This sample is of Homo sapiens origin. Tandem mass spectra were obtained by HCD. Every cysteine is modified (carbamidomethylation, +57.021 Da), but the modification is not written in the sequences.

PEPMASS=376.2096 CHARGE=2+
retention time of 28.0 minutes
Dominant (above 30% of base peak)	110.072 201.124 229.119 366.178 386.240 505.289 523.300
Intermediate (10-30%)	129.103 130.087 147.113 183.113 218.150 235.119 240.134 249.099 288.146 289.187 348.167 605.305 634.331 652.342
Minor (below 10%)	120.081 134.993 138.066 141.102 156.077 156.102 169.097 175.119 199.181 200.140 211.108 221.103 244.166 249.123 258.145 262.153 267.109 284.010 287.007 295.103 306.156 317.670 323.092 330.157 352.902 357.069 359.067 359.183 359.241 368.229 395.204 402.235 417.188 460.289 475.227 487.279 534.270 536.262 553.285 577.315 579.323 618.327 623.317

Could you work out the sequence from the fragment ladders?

Precursor (2+) at m/z 376.2096: neutral mass 750.405 Da.

y series read C-terminus first; origin at water plus a proton (19.018):
y1 147.113: +128.095 = K
y2 218.150: +71.037 = A
y3 289.187: +71.037 = A
y4 386.240: +97.053 = P
y5 523.300: +137.060 = H
y6 652.342: +129.042 = maybe E
End of the y ladder to MH+: 99.07 = V

Series: b; read from: N-terminus; start: a proton (1.007):
b2 229.119: +228.112 = possibly D + L/I, or E + V, or M + P
b3 366.178: +137.059 = H
b5 534.270: +168.092 = possibly A + P
b6 605.305: +71.035 = A
Step from the final b ion to the whole peptide (MH+ - H2O): 128.10 = K

Combined: V[129.042 Da]HPAAK. These steps give only the mass of each gap.

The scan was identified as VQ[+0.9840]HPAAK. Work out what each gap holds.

Q[+0.9840] accounts for the 129.042 gap (calc. 129.043).
Whole peptide: calculated 750.402 Da, measured 750.405.

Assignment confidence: near certain
Ions assigned: 110.072: Imm-H; 129.103: y1-18; 130.087: y1-17; 141.102: int. PA-28; 147.113: y1; 169.097: int. PA; 200.140: y2-18; 201.124: a2; 211.108: b2-18; 218.150: y2; 229.119: b2; 235.119: int. HP; 240.134: int. PAA; 262.153: y5(2+); 267.109: int. Q[+0.9840]H; 289.187: y3; 306.156: int. HPA; 348.167: b3-18; 366.178: b3; 368.229: y4-18; 386.240: y4; 523.300: y5; 534.270: b5; 605.305: b6; 652.342: y6